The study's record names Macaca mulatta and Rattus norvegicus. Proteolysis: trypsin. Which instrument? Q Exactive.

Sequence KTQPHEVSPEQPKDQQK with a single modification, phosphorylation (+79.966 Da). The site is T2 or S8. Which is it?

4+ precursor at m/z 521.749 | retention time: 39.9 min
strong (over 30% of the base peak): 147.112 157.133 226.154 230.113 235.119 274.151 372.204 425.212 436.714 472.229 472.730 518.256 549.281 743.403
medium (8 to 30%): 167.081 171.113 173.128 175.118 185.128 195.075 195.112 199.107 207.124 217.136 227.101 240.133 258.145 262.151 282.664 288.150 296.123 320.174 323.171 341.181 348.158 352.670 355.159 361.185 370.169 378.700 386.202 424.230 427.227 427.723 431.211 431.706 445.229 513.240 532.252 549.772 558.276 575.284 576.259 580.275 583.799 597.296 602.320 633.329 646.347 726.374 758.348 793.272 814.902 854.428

The ions b7 3+ at 274.151, b6 2+ at 361.185 and y14 3+ at 576.259 fit S8 and not T2. Assigned site S8: KTQPHEVS[Phospho]PEQPKDQQK.

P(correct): 0.99
Interpreted peaks:
ion	m/z
y1	147.112
internal-PE-CO	199.107
internal-PH-CO	207.124
internal-PK	226.154
internal-PE	227.101
internal-TQ	230.113
internal-PH	235.119
y2-NH3	258.145
b7 3+	274.151
b5-NH3 2+	288.150
b3-NH3	341.181
b6-NH3 2+	352.670
internal-PEQ	355.159
b6 2+	361.185
y6 2+	372.204
y3-NH3	386.202
y7-H2O 2+	427.227
y7-NH3 2+	427.723
b8-H3PO4 2+	445.229
y4	518.256
y9 2+	549.281
b10-H3PO4 2+	558.276
b5-NH3	575.284
y14 3+	576.259
y10-H3PO4 2+	583.799
internal-PKDQQ	597.296
y11-H3PO4 2+	633.329
y5	646.347
y6-NH3	726.374
y6	743.403
y14-H3PO4 2+	814.902
y7-NH3	854.428